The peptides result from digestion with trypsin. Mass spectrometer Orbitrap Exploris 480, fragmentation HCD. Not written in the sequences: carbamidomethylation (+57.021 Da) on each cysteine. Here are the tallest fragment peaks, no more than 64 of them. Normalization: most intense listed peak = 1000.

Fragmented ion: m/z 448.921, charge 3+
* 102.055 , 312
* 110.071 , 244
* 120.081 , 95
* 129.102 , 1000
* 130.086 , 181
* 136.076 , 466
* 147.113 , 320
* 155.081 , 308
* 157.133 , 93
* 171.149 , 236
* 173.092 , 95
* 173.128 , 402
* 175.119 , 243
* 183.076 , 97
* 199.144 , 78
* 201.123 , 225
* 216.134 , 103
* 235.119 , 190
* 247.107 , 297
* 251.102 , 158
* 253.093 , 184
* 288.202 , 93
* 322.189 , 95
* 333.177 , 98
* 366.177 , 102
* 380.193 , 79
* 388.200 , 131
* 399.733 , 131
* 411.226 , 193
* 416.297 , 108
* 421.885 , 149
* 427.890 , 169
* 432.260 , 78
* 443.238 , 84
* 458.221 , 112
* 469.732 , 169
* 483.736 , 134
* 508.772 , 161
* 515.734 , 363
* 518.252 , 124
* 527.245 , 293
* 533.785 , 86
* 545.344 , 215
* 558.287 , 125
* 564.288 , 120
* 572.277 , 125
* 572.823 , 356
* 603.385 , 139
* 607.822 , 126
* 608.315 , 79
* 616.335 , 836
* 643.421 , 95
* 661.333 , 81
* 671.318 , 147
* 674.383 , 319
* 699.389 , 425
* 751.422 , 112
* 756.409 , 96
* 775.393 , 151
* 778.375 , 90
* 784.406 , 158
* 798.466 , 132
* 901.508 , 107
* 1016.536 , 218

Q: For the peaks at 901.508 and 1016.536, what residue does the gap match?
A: The residue mass of aspartate (D) is 115.027, which matches the gap of 115.028.

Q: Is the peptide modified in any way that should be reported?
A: The answer is no.

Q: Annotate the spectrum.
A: 175.12: y1 +R; 288.20: y2 +L; 416.30: y3 +K; 545.34: y4 +E; 674.38: y5 +E; 901.51: y7 +NI; 1016.54: y8 +D; 508.77: y8++; 572.82: y9++ +K; 616.34: y10++ +S; 411.23: y10+++; 201.12: b2 +LS; 558.29: b5 +KDN; 607.82: y10-NH3++; 173.13: a2; 102.06: E immonium

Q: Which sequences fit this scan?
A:
1) LSKDNIEEKLR [0.99]